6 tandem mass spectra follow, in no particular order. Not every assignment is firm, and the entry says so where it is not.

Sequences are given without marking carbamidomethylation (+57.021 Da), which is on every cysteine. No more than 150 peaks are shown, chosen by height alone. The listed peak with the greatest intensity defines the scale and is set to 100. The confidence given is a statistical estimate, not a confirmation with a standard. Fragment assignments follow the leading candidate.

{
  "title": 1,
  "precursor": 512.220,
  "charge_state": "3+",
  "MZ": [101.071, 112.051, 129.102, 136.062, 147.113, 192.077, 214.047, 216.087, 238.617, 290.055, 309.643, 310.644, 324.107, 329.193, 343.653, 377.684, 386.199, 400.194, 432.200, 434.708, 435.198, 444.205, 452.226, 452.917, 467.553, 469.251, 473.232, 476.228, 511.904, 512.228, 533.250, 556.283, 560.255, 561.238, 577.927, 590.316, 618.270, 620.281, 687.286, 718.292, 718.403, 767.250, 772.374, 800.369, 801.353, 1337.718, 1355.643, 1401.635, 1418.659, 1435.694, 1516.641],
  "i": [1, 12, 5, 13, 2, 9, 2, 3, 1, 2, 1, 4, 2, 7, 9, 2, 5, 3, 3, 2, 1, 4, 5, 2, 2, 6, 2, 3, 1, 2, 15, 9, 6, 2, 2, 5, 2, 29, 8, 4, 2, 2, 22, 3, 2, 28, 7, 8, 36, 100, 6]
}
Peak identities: [(329.193, "y3"), (476.228, "y4"), (238.617, "y4^2+"), (533.250, "y5"), (620.281, "y6"), (310.644, "y6^2+"), (469.251, "y5-CH4SO"), (556.283, "y6-CH4SO"), (432.200, "b4-H2O"), (560.255, "b5-H2O"), (561.238, "b5-NH3"), (101.071, "a1")]
Peptide: QPSHQGS[+79.9663]ISGM[+15.9949]GPR (0.85) / QPS[+79.9663]HQGSISGM[+15.9949]GPR (0.05)
Protein match: G-protein coupled receptors family 1 profile domain-containing protein (A0A913X7H3)

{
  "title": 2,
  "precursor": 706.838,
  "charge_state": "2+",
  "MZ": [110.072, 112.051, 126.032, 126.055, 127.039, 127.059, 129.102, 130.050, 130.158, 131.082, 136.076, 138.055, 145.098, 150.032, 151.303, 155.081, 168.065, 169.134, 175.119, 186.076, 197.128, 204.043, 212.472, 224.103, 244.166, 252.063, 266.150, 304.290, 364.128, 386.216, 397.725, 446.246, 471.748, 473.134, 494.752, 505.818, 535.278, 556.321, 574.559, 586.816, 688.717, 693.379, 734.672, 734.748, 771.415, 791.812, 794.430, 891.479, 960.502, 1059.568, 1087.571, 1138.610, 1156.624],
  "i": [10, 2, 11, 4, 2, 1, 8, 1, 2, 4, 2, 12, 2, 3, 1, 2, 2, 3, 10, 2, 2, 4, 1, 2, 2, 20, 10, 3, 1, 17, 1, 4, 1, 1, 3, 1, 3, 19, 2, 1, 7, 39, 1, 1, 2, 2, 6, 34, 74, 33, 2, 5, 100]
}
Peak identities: [(175.119, "y1"), (386.216, "y3"), (556.321, "y5"), (693.379, "y6"), (794.430, "y7"), (891.479, "y8"), (446.246, "y8^2+"), (960.502, "y9-H3PO4"), (1059.568, "y10-H3PO4"), (1156.624, "y11-H3PO4"), (131.082, "a2"), (169.134, "PV-CO internal"), (197.128, "PV internal"), (364.128, "PVS[+79.9663] internal"), (110.072, "immonium H")]
Peptide: SAPVS[+79.9663]PTHGLPNR (0.99)
Protein match: Uncharacterized protein (A0A913Y4Y1)

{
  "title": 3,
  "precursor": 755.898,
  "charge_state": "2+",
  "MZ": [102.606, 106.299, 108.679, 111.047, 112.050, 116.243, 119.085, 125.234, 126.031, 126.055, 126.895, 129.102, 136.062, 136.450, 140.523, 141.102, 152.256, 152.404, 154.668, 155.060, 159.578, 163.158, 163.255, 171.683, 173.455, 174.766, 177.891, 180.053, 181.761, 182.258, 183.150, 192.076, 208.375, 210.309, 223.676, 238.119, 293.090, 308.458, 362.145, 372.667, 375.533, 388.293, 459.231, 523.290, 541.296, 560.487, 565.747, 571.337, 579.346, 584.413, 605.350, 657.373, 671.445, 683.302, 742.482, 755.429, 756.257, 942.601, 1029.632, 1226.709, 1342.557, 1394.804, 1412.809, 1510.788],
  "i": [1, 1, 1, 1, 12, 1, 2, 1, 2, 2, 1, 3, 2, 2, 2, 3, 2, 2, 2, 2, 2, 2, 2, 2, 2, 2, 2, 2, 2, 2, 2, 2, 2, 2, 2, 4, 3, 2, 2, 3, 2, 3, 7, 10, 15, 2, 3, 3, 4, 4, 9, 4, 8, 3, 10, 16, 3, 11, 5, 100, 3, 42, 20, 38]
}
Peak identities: [(388.293, "y3"), (584.413, "y5"), (671.445, "y6"), (742.482, "y7"), (942.601, "y9"), (1029.632, "y10"), (579.346, "y11^2+"), (129.102, "y1-H2O"), (1226.709, "y12-H2O"), (657.373, "y13-H3PO4^2+"), (1510.788, "prec")]
Peptide: VS[+79.9663]SQSSLASPVLKK (0.60) / VSS[+79.9663]QSSLASPVLKK (0.40)

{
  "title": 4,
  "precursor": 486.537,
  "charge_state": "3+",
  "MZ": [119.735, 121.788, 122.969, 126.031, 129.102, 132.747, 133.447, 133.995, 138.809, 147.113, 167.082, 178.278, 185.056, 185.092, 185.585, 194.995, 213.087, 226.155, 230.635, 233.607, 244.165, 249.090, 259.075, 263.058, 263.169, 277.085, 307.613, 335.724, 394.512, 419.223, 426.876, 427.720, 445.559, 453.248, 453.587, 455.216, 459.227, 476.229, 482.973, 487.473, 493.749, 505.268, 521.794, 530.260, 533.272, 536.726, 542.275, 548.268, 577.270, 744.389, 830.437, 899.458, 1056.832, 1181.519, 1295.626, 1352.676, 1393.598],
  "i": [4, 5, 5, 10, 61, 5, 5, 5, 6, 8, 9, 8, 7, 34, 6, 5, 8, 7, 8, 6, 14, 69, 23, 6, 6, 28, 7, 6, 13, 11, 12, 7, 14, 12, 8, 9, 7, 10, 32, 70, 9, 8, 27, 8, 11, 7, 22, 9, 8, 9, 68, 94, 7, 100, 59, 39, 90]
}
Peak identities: [(147.113, "y1"), (419.223, "y4"), (548.268, "y5"), (830.437, "y8"), (1181.519, "y11"), (394.512, "y11^3+"), (277.085, "b2"), (129.102, "y1-H2O"), (530.260, "y5-H2O"), (899.458, "y9-H3PO4"), (493.749, "y10-H3PO4^2+"), (542.275, "y11-H3PO4^2+"), (213.087, "b2-CH4SO"), (259.075, "b2-H2O"), (249.090, "a2"), (167.082, "PS-H2O internal"), (185.092, "PS internal")]
Peptide: M[+15.9949]EPSS[+79.9663]PGKETGNK (0.90) / M[+15.9949]EPS[+79.9663]SPGKETGNK (0.10)
Protein match: Uncharacterized protein (A0A913YDW3)

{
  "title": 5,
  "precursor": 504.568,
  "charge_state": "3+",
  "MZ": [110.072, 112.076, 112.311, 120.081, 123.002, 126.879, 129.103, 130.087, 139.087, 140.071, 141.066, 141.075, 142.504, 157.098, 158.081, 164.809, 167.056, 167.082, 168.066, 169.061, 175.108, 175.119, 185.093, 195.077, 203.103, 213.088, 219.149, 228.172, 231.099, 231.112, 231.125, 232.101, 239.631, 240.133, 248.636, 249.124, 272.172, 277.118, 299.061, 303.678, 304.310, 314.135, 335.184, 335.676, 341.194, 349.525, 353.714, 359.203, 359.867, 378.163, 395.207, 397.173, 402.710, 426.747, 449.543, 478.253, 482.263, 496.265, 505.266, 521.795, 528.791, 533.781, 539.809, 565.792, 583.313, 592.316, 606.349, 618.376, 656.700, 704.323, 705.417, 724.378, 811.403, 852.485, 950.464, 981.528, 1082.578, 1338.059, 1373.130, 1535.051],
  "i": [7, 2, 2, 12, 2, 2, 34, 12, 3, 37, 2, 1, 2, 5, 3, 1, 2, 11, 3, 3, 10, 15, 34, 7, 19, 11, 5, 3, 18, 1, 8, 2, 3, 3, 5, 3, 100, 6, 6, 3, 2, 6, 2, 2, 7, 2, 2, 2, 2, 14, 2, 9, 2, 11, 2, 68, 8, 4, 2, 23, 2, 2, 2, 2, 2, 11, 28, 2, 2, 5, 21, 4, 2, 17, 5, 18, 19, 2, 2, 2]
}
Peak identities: [(175.119, "y1"), (272.172, "y2"), (704.323, "y5"), (950.464, "y7"), (231.099, "b2"), (341.194, "y3-H3PO4"), (478.253, "y4-H3PO4"), (239.631, "y4-H3PO4^2+"), (606.349, "y5-H3PO4"), (303.678, "y5-H3PO4^2+"), (705.417, "y6-H3PO4"), (852.485, "y7-H3PO4"), (426.747, "y7-H3PO4^2+"), (981.528, "y8-H3PO4"), (1082.578, "y9-H3PO4"), (592.316, "y10-H3PO4^2+"), (213.088, "b2-H2O"), (314.135, "b3-H2O"), (203.103, "a2"), (228.172, "VK internal"), (249.124, "EF-CO internal"), (277.118, "EF internal"), (110.072, "immonium H"), (120.081, "immonium F"), (232.101, "b2 iso1")]
Peptide: ETTTEFVKHS[+79.9663]PR (0.99)
Protein match: Translocon-associated protein subunit alpha (A0A913XXX3)

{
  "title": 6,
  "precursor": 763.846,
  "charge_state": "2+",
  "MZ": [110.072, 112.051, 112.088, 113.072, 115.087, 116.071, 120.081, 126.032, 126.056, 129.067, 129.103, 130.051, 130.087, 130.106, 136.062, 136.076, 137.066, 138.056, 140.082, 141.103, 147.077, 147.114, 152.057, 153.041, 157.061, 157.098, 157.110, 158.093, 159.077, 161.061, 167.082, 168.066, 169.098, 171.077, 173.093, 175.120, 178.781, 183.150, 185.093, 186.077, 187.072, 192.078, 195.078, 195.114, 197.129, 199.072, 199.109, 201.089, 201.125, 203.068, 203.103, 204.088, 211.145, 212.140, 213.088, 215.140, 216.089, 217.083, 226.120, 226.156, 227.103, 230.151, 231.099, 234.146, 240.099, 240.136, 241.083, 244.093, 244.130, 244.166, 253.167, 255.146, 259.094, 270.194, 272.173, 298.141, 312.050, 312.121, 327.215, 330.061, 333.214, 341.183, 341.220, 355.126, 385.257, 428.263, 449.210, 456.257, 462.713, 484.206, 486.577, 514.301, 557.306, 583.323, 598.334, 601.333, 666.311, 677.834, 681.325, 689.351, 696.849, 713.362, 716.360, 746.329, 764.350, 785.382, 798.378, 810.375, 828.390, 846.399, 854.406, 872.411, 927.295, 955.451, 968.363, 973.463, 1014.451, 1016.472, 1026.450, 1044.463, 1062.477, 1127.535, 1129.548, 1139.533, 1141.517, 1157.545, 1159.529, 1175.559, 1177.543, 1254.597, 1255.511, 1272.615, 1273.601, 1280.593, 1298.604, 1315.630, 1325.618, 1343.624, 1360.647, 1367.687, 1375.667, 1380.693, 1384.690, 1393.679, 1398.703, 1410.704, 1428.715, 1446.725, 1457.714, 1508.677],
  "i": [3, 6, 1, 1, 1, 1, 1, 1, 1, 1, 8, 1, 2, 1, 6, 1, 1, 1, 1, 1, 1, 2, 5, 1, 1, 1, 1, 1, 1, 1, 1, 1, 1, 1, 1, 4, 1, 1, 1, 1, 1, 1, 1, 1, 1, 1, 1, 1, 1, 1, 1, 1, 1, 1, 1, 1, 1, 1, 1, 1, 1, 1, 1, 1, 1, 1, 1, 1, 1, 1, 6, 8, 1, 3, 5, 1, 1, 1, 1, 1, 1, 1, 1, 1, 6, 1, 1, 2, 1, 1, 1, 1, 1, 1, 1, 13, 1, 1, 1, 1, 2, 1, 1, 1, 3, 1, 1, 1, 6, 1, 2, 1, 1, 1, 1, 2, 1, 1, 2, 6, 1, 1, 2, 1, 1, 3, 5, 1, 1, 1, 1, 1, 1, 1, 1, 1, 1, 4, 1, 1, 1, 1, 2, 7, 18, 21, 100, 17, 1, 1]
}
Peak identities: [(175.120, "y1"), (272.173, "y2"), (385.257, "y3"), (514.301, "y4"), (601.333, "y5"), (716.360, "y6"), (270.194, "b2"), (327.215, "b3"), (456.257, "b4"), (557.306, "b5"), (157.110, "y1-H2O"), (158.093, "y1-NH3"), (255.146, "y2-NH3"), (583.323, "y5-H2O"), (785.382, "y7-H3PO4"), (872.411, "y8-H3PO4"), (973.463, "y9-H3PO4"), (1159.529, "y11-H3PO4"), (1315.630, "y12-H3PO4"), (253.167, "b2-NH3"), (713.362, "b7-H3PO4"), (828.390, "b8-H3PO4"), (1044.463, "b10-H3PO4"), (1157.545, "b11-H3PO4"), (1254.597, "b12-H3PO4"), (428.263, "a4"), (112.088, "immonium R-NH3")]
Peptide: LRGETSS[+79.9663]DSELPR (0.55) / LRGETS[+79.9663]SDSELPR (0.35) / LRGET[+79.9663]SSDSELPR (0.10)
Protein match: V-type proton ATPase subunit a (A0A913XL68)

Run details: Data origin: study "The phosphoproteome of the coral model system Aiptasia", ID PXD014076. Origin (species): Exaiptasia diaphana. Phosphoproteomics of the sea anemone Aiptasia comparing aposymbiotic (symbiont-free) and symbiotic anemones. Protease used: trypsin. Charge deconvolution was applied to those fragments whose charge was readable.